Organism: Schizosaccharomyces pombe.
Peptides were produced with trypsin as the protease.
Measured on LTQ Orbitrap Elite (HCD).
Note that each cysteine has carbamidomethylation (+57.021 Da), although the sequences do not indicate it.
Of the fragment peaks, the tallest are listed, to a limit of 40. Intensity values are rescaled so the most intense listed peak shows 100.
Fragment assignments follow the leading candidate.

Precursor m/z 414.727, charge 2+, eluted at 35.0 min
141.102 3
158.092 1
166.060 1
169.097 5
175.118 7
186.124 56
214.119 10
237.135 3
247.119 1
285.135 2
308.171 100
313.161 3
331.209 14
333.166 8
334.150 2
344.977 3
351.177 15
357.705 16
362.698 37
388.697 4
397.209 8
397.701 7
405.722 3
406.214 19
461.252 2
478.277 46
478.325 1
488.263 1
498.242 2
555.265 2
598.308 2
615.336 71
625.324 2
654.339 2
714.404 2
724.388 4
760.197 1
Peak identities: 308.171 -> y5++, 615.336 -> y5, 186.124 -> a2, 478.277 -> y4, 406.214 -> precursor-NH3++, 357.705 -> y6++, 351.177 -> b3, 331.209 -> y3, 214.119 -> b2, 333.166 -> b3-H2O, 175.118 -> y1, 237.135 -> VH internal, 405.722 -> precursor-H2O++, 334.150 -> b3-NH3, 285.135 -> HF internal, 598.308 -> y5-NH3, 654.339 -> b6, 498.242 -> b4, 714.404 -> y6, 555.265 -> b5, 461.252 -> y4-NH3, 158.092 -> y1-NH3
First choice: NVHFGVR
Conf.: confident
Close rivals: none found
Intensity explained: 83%; Cleavages seen: 6 of 6; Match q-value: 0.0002; Protein match: Pre-mRNA-splicing factor prp12 (prp12, Q9UTT2); Location: 408-414; Taxon: Schizosaccharomyces pombe; Observed mass: 827.439 Da; Order not shown by the fragments: none